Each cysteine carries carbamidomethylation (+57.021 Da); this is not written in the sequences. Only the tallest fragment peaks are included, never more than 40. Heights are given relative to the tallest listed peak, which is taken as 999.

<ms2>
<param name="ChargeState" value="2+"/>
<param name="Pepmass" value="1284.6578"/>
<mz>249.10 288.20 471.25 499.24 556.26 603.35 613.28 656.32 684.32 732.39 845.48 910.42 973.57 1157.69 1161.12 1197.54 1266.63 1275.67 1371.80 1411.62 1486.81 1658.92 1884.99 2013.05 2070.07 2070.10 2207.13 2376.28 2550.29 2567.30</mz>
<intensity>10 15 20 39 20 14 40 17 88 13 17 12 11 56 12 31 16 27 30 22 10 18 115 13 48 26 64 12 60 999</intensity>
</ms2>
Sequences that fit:
1. [Gln->pyro-Glu]-QHLHGGAPETADVDALKLEVSELR (99%)
Modifications: cyclisation to pyroglutamate on the N-terminus
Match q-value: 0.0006
Protein: c-Myc-binding protein (NEMVEDRAFT_v1g236875, A7S2N6)
Position in protein: 51-74
Species: Nematostella vectensis
Observed mass: 2567.301 Da
Stretches of unproven order: Q1-H2, P8-E9, T10-A11, V13-D14, A15-L16, V20-E22, L23-R24
Annotated peaks:
1884.99 y17
684.32 b7
2207.13 y21
1157.69 y10
2070.07 y20
613.28 b6
499.24 b4
1197.54 b12
1371.80 y12
1411.62 b14
556.26 b5
471.25 a4
845.48 y7
288.20 y2
603.35 y5
732.39 y6
2013.05 y19
910.42 b9
973.57 y8
1486.81 y13
249.10 b2

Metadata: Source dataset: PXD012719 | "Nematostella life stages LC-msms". The sample derives from Nematostella vectensis. The protease here was trypsin. Data acquired on Q Exactive. Charge deconvolution was applied to those fragments whose charge was readable.